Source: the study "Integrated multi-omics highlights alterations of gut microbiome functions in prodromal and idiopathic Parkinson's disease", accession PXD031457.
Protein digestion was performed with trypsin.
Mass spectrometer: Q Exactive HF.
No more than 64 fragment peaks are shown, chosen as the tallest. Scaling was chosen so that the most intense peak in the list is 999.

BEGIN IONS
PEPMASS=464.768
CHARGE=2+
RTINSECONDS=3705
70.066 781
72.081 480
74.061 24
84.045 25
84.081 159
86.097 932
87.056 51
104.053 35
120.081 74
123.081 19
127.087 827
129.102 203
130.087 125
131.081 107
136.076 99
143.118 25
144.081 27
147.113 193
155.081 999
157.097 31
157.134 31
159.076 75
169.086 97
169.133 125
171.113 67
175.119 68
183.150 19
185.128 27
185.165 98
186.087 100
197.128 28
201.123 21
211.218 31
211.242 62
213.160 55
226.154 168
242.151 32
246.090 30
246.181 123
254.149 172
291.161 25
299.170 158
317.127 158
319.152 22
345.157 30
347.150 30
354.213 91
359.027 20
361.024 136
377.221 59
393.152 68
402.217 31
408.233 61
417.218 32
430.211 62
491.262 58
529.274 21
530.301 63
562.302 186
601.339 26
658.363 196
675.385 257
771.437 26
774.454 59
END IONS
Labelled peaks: 147.11 y1 +K; 246.18 y2 +V; 377.22 y3 +M; 491.26 y4 +N; 562.30 y5 +A; 675.39 y6 +L; 774.45 y7 +V; 155.08 b2 +GP; 254.15 b3 +V; 129.10 y1-H2O; 130.09 y1-NH3; 658.36 y6-NH3; 127.09 a2; 226.15 a3; 157.13 int LA-CO; 169.13 int PV-CO; 185.13 int LA; 185.17 int VL-CO; 186.09 int AN; 197.13 int PV; 213.16 int VL; 246.09 int NM; 299.17 int LAN; 317.13 int ANM; 345.16 int NMV; 430.21 int LANM; 70.07 Imm-P; 72.08 Imm-V; 84.08 Imm-K-NH3; 86.10 Imm-L/I; 87.06 Imm-N; 104.05 Imm-M
Shortlist: {"GPVLANMVK": "99%"}
Mods: none | Backbone bonds with an ion: 7 of 8 | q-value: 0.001 | Residues the ladder does not order: G1-P2